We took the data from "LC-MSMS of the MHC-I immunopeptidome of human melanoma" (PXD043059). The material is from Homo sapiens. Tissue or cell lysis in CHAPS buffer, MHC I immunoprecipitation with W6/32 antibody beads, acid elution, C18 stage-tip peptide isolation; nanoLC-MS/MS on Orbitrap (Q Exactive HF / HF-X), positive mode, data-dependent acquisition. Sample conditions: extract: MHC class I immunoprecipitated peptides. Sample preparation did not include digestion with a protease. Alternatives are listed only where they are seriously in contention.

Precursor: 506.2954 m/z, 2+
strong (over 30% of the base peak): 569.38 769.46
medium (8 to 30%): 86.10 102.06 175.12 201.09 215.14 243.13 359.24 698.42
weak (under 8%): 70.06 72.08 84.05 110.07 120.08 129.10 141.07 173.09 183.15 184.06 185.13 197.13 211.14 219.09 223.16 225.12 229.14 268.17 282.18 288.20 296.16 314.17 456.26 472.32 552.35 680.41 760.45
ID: ELAEPIAIR
Confidence: 99%
Chemical formula: C45H78N12O14; Mass error: +0.2 ppm; Bonds covered: 7 of 8; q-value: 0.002; Protein's organism: Homo sapiens; Residues the ladder does not order: E1-L2
Labelled peaks:
- y5, 569.38
- y7, 769.46
- a2, 215.14
- internal-AE, 201.09
- y6, 698.42
- imm L/I, 86.10
- y3, 359.24
- a1, 102.06
- b2, 243.13
- y1, 175.12
- b3-H2O, 296.16
- b2-H2O, 225.12
- imm P, 70.06
- y4, 472.32
- y6-H2O, 680.41
- internal-PI-CO, 183.15
- imm E-H2O, 84.05
- b3, 314.17
- internal-AE-CO, 173.09
- y5-NH3, 552.35
- internal-PIA, 282.18
- y2, 288.20
- internal-PI, 211.14
- internal-LA, 185.13